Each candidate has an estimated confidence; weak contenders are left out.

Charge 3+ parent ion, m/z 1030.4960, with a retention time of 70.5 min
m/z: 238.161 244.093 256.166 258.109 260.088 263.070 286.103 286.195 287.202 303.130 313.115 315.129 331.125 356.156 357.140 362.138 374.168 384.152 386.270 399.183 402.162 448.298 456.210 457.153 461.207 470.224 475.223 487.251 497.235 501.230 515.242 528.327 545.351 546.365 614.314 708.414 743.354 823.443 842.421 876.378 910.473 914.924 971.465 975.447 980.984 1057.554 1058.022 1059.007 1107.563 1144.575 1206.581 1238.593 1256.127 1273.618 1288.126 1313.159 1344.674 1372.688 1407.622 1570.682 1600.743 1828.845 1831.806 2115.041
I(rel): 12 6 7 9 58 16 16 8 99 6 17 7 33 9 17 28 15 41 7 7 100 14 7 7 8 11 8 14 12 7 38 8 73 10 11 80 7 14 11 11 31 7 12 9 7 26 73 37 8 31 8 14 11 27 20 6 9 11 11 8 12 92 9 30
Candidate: SGDAAIVDM[+15.9949]VPGK[+4.0251]PMC[+125.0477]VESFSDYPPLGR[+6.0201] (probable)
Matched peaks:
- 238.161: y2
- 448.298: y4
- 545.351: y5
- 708.414: y6
- 823.443: y7
- 910.473: y8
- 1144.575: y10
- 1273.618: y11
- 1372.688: y12
- 1600.743: y13
- 1828.845: y15
- 914.924: y15^2
- 980.984: y16^2
- 2115.041: y18
- 1058.022: y18^2
- 1107.563: y19^2
- 1238.593: y21^2
- 1288.126: y22^2
- 1344.674: y23^2
- 260.088: b3
- 331.125: b4
- 402.162: b5
- 515.242: b6
- 614.314: b7
- 876.378: b9
- 975.447: b10
- 528.327: y5-NH3
- 1206.581: y21-CH4SO^2
- 1256.127: y22-CH4SO^2
- 313.115: b4-H2O
- 384.152: b5-H2O
- 497.235: b6-H2O
- 303.130: a4
- 374.168: a5
- 487.251: a6
- 244.093: internal-GDA
- 256.166: internal-AAI
- 258.109: internal-DAA
- 263.070: internal-DM[+15.9949]
- 287.202: internal-PGK[+4.0251]
- 315.129: internal-GDAA
- 362.138: internal-VDM[+15.9949]
- 386.270: internal-VPGK[+4.0251]
- 461.207: internal-VDM[+15.9949]V
- 475.223: internal-IVDM[+15.9949]
- 743.354: internal-PGK[+4.0251]PMC[+125.0477]

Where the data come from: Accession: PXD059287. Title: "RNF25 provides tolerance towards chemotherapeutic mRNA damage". The sample is from Homo sapiens. Sample details: strain: HAP1; material: cells; dose: 5 µM; time: 4 hours; extract: diGly (ubiquitin remnant) peptide enrichment. Digestion: trypsin. Spectra were recorded on Q Exactive Plus using HCD fragmentation.